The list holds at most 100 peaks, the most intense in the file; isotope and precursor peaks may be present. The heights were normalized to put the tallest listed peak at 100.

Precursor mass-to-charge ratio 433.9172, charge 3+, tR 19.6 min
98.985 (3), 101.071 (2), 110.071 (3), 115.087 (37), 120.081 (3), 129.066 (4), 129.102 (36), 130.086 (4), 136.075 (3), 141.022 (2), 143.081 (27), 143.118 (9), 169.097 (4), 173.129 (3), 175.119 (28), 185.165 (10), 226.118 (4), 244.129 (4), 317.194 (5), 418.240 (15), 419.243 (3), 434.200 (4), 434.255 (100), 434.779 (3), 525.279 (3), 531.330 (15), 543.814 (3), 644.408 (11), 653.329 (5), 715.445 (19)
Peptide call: AAAGADKALITAAR
Est. probability: 99%
Modified residues: none
Molecular formula: C55H98N18O18
Calculated monoisotopic mass: 1298.7306 Da
Matched intensity: 47%
Bond coverage: 8 of 13
From protein: Phenylalanine--tRNA ligase beta subunit (pheT, Q9A9E5)
Species: Caulobacter vibrioides
Neutral mass: 1298.730 Da
What each peak is: [(101.071, "AG-28 internal"), (115.087, "a2"), (129.066, "AG internal"), (143.081, "b2"), (175.119, "y1"), (244.129, "DK internal"), (317.194, "y3"), (418.240, "y4"), (419.243, "y4 M+1"), (531.330, "y5"), (543.814, "y11^2"), (644.408, "y6"), (715.445, "y7")]

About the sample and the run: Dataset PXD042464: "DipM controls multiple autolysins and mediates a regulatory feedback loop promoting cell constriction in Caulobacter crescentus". Species sampled: Caulobacter vibrioides. Recorded for this sample: strain: NA1000 derivative; material: cells; extract: anti-FLAG co-immunoprecipitation after formaldehyde crosslinking. The protein sample was treated with trypsin for digestion. MS2 spectra: HCD, acquired on Q Exactive Plus.